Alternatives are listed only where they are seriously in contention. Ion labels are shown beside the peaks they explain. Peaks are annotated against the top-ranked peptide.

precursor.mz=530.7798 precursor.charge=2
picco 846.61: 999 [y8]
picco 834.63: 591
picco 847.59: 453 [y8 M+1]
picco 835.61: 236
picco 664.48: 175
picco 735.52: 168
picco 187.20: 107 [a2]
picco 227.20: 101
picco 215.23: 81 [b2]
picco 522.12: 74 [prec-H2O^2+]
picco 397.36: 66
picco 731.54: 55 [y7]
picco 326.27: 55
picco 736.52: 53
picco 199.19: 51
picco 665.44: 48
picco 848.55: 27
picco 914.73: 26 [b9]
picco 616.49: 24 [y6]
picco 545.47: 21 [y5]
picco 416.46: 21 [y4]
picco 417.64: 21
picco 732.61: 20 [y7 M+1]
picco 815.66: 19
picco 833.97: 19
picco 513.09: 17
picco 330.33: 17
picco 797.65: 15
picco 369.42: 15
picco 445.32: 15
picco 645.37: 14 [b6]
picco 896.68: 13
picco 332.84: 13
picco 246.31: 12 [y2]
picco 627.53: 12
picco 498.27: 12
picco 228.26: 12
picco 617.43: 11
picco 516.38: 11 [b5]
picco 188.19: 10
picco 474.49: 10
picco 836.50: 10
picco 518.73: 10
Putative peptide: TIDDAEGIVK (near certain, 99%)
Calculated monoisotopic mass: 1059.5448 Da | Intensity explained: 51% | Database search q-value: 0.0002 | Order taken from the database: T1-I2, G7-I8

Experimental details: Derived from Selaginella moellendorffii. Sample conditions: run type: fraction series; material: green tissue; extract: native protein extract, size exclusion chromatography; fraction: SEC fraction 23. Digestion: trypsin. MS used: Orbitrap Fusion Lumos. Fragment masses are of low resolution, good to about 0.5 m/z.